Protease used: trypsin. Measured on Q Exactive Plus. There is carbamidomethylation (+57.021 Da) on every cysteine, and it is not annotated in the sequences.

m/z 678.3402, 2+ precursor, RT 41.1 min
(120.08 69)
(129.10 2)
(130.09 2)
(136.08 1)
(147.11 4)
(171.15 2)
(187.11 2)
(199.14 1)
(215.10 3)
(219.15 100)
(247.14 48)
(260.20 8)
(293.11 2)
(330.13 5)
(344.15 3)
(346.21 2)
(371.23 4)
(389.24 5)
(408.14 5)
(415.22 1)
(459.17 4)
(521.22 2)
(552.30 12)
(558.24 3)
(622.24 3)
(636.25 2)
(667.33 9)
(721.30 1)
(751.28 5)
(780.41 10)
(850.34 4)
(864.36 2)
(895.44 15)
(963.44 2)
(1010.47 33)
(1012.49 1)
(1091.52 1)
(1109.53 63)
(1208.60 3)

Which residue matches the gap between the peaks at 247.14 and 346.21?
It works out to 99.07, which fits valine (V) (residue mass 99.07).

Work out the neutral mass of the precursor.
Neutral mass = 2 × (m/z − 1.00728) = 1354.666 Da.

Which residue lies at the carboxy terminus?
It is lysine (K).

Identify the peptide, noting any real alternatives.
1. FVVDDIDYELK, probability 99%

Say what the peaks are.
120.08 = imm(F); 129.10 = y1-18; 130.09 = y1-17; 136.08 = imm(Y); 147.11 = y1; 171.15 = int. VV-28; 187.11 = int. VD-28; 199.14 = int. VV; 215.10 = int. VD; 219.15 = a2; 247.14 = b2; 260.20 = y2; 293.11 = int. YE; 330.13 = int. VDD; 344.15 = int. DDI; 346.21 = b3; 371.23 = y3-18; 389.24 = y3; 408.14 = int. DYE; 459.17 = int. DDID; 521.22 = int. IDYE; 552.30 = y4; 667.33 = y5; 780.41 = y6; 895.44 = y7; 1010.47 = y8; 1091.52 = y9-18; 1109.53 = y9; 1208.60 = y10

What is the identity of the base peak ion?
The m/z 219.15 peak is a2, meaning the first 2 residues (FV), charge 1+, minus CO.

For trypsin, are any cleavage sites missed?
There are none.

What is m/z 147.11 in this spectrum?
The peak at m/z 147.11 is y1: the last residue (K), charge 1+.

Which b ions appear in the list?
b2 and b3.